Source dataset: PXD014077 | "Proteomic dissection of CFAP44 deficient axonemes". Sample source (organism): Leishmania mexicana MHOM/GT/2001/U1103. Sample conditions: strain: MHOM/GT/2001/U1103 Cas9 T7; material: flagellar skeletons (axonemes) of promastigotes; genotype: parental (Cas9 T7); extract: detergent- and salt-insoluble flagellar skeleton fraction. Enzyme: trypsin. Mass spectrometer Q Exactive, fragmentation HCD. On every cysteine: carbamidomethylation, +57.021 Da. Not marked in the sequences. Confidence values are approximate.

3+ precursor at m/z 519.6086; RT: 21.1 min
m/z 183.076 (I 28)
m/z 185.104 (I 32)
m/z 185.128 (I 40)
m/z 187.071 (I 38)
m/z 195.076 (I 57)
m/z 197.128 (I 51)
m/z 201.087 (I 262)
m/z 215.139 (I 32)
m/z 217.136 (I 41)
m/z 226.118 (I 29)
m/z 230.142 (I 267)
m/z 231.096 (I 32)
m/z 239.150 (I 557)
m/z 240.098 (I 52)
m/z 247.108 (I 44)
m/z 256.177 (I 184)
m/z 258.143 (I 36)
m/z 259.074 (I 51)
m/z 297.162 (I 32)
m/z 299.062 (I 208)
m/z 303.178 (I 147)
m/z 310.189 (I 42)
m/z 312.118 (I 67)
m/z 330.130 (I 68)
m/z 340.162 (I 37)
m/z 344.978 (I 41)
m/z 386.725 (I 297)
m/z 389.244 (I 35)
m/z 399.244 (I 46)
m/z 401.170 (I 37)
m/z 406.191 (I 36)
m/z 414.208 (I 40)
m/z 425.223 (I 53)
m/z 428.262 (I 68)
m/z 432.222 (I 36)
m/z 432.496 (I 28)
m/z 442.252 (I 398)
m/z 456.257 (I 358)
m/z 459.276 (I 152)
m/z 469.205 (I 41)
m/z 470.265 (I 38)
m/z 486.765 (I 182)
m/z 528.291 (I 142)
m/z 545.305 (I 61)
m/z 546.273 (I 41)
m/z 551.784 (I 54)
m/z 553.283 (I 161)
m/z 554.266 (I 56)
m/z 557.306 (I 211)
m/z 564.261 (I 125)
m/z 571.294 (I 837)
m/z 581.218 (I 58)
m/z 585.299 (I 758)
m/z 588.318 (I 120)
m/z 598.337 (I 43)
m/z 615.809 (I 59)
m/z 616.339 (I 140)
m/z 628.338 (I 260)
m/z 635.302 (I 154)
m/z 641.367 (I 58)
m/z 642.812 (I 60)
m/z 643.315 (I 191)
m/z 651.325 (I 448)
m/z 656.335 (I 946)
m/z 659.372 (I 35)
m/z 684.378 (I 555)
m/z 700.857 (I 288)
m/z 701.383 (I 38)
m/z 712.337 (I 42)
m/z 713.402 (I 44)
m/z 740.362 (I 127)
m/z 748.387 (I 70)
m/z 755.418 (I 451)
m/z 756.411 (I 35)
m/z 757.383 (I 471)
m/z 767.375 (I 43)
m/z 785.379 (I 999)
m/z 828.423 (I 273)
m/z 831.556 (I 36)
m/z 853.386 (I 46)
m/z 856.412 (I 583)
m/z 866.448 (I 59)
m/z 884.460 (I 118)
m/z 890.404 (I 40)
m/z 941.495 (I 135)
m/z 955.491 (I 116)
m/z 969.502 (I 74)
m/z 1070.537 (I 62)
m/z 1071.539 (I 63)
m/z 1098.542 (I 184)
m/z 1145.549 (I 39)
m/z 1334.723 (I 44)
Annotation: internal-AE-H2O 183.076, internal-AL 185.128, internal-AE 201.087, y3++ 230.142, b2-NH3 239.150, b2 256.177, b3-NH3 310.189, internal-AEE-H2O 312.118, internal-AEE 330.130, y6++ 386.725, internal-EQR 414.208, a4 428.262, y3-NH3 442.252, b4 456.257, y3 459.276, y8++ 486.765, a5 557.306, y4-NH3 571.294, b5 585.299, y4 588.318, y10++ 615.809, a6 628.338, y11-NH3++ 642.812, y11++ 651.325, b6 656.335, y5-NH3 684.378, y6-NH3 755.418, a7 757.383, b7-H2O 767.375, b7 785.379, a8 828.423, b8 856.412, y7-NH3 884.460, y8-NH3 955.491, b9 969.502, b10 1098.542
Shortlist:
  VRAEEAEALEQRR, probability 99%
Formula: C63H109N23O23
Theoretical neutral mass: 1555.8067 Da
Precursor mass error: -1.7 ppm
Explained intensity: 74%
Taxon: Leishmania mexicana
Residues the ladder does not order: V1-R2, Q11-R13